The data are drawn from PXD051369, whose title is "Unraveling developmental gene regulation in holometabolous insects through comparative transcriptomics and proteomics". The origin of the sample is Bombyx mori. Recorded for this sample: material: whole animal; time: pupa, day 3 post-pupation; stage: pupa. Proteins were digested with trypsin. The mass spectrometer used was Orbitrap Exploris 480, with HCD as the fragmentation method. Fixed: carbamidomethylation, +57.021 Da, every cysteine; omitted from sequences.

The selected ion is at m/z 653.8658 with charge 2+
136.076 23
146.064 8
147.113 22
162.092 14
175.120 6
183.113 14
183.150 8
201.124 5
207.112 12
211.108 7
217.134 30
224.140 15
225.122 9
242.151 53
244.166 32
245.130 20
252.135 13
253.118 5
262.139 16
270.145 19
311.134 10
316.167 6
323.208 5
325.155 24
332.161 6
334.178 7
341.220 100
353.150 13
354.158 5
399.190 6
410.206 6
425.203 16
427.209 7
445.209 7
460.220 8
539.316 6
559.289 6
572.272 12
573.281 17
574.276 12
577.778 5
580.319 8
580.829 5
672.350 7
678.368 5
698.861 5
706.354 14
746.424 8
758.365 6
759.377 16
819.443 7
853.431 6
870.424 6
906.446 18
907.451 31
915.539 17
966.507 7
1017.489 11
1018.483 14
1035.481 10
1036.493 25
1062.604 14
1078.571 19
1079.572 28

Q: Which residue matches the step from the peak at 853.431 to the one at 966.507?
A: Delta = 113.076; match: leucine or isoleucine (L/I) (residue mass 113.084).

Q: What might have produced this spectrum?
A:
  FPFSQVFLPPK (very strong)

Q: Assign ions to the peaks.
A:
m/z 341.220: y3
m/z 244.166: y2
m/z 217.134: a2
m/z 147.113: y1
m/z 245.130: b2
m/z 915.539: y8
m/z 1062.604: y9
m/z 706.354: b6
m/z 460.220: PFSQ internal
m/z 966.507: b8
m/z 853.431: b7
m/z 559.289: PFSQV internal
m/z 332.161: PFS internal
m/z 678.368: a6
m/z 323.208: y3-H2O

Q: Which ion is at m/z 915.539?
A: The signal at m/z 915.539 corresponds to y8, namely the last 8 residues (SQVFLPPK), charge 1+.

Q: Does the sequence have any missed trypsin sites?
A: Count: 0.